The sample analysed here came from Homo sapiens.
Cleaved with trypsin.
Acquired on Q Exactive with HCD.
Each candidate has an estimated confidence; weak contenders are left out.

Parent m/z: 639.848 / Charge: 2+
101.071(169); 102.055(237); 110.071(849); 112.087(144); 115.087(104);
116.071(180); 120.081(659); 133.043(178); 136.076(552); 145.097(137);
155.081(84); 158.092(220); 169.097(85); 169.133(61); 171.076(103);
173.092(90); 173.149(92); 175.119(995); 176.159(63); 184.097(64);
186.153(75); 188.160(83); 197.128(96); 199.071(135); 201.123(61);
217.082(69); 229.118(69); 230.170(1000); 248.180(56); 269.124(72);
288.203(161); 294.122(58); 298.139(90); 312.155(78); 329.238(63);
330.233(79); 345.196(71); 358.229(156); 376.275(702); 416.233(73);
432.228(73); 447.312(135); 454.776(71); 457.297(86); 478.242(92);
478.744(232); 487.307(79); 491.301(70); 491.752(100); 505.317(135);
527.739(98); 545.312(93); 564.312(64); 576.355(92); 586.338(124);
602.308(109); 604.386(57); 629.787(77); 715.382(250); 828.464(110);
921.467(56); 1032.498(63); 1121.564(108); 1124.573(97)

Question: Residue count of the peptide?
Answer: Peptide length = 8 residues.

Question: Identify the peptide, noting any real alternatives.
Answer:
1. (+229.16)-QVEELFER (confidence 99%)

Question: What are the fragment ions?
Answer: 175.119 = y1; 564.312 = y4; 921.467 = y7; 358.229 = b1; 457.297 = b2; 586.338 = b3; 715.382 = b4; 828.464 = b5; 158.092 = y1-NH3; 330.233 = a1; 101.071 = imm Q; 102.055 = imm E; 112.087 = imm R-NH3; 120.081 = imm F; 230.170 = cleaved tag

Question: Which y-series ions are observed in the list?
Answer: y1, y4 and y7.

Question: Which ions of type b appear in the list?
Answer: b1, b2, b3, b4 and b5.

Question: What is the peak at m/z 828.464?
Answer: m/z 828.464 is assigned as b5, that is, the first 5 residues (QVEEL), charge 1+.

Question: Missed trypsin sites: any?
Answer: No missed cleavages.